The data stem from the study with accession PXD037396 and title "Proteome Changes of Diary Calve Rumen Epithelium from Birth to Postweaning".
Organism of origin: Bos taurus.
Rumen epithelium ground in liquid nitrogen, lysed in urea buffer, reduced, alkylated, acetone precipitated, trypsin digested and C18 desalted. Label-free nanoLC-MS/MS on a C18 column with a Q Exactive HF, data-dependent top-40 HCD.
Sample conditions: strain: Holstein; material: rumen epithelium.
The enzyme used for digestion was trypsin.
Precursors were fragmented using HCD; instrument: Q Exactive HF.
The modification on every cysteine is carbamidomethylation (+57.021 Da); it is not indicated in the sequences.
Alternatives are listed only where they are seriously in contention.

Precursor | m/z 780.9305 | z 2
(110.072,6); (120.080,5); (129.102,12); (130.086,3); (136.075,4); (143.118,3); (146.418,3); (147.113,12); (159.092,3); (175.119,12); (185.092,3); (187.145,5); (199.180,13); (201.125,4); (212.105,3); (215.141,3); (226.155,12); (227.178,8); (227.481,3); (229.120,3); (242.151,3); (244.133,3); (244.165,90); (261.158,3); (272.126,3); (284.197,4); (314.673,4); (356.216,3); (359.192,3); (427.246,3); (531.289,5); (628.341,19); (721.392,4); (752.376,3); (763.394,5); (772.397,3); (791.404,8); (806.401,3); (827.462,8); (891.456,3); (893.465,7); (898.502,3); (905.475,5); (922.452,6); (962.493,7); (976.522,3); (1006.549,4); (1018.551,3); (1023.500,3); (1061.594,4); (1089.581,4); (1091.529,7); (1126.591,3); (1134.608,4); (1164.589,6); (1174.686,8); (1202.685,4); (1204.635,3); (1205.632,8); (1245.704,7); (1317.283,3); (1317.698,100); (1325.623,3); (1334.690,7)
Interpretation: no confident match
Observed mass: 1559.846 Da